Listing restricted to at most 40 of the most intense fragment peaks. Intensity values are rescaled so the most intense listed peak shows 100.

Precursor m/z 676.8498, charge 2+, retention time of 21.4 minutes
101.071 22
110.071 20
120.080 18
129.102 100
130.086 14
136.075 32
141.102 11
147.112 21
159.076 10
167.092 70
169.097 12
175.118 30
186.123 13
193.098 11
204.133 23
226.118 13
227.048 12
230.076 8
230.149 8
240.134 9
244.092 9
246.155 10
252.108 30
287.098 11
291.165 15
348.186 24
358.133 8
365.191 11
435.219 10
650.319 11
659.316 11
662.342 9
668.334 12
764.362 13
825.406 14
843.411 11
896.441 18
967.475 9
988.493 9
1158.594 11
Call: [+57.0215]-HGIGVENLQGSGK
How sure: 70%
Other possibilities: H[+57.0215]GIGVENLQGSGK [15%]
From protein: Acetyl-coa carboxylase (ACC1, B7G7S4); Position in protein: 1588-1600; Protein's organism: Phaeodactylum tricornutum; Neutral mass: 1351.685 Da
Peaks accounted for under the best match:
147.11: y(1)
204.13: y(2)
291.17: y(3)
348.19: y(4)
988.49: y(10)
1158.59: y(12)
252.11: b(2)
365.19: b(3)
650.32: b(6)
764.36: b(7)
129.10: y(1)-H2O
130.09: y(1)-NH3
186.12: y(2)-H2O
167.09: a(1)
668.33: precursor-NH3 2+
101.07: Q immonium
110.07: H immonium

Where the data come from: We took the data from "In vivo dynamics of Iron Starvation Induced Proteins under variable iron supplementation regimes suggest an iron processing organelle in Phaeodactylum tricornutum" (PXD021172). Biological source: Phaeodactylum tricornutum. Conditions of this sample: material: cells. Proteolysis was carried out with trypsin. What were the spectra measured on? Q Exactive Plus.